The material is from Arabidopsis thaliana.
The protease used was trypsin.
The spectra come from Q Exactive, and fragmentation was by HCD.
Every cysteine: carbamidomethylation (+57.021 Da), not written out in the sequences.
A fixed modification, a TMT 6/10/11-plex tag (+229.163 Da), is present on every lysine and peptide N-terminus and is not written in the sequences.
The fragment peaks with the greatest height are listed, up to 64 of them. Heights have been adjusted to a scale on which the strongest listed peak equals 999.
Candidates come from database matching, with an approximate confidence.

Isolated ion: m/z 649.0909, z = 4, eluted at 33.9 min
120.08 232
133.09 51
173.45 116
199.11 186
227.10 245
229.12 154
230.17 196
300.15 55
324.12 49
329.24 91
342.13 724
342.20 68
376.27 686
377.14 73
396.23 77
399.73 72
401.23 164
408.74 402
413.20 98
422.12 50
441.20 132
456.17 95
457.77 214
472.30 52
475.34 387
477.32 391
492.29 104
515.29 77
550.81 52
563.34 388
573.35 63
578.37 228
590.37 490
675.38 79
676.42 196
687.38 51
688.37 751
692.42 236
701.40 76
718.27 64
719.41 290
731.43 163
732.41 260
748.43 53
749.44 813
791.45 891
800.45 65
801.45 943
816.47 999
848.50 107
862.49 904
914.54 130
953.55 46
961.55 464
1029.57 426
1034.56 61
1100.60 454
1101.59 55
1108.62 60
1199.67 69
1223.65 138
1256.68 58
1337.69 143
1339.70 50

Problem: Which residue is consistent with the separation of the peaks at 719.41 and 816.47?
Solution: The spacing of 97.06 matches proline (P), whose residue mass is 97.05.

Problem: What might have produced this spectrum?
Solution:
* VYALDAVFDNPEDVPEDVK - firm

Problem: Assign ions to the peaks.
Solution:
- 120.08: imm(F)
- 199.11: PE-CO internal
- 227.10: PE internal
- 229.12: LD internal
- 230.17: whole tag
- 300.15: ALD internal
- 324.12: PED-H2O internal
- 329.24: b1
- 342.13: PED internal
- 376.27: y1
- 377.14: FDN internal
- 399.73: y5-H2O 2+
- 408.74: y5 2+
- 441.20: PEDV internal
- 456.17: DNPE internal
- 475.34: y2
- 563.34: b3
- 573.35: y3-NH3
- 590.37: y3
- 676.42: b4
- 701.40: y4-H2O
- 719.41: y4
- 791.45: b5
- 816.47: y5
- 862.49: b6
- 961.55: b7
- 1108.62: b8
- 1223.65: b9
- 1337.69: b10

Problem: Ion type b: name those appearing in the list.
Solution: b1, b3, b4, b5, b6, b7, b8, b9 and b10.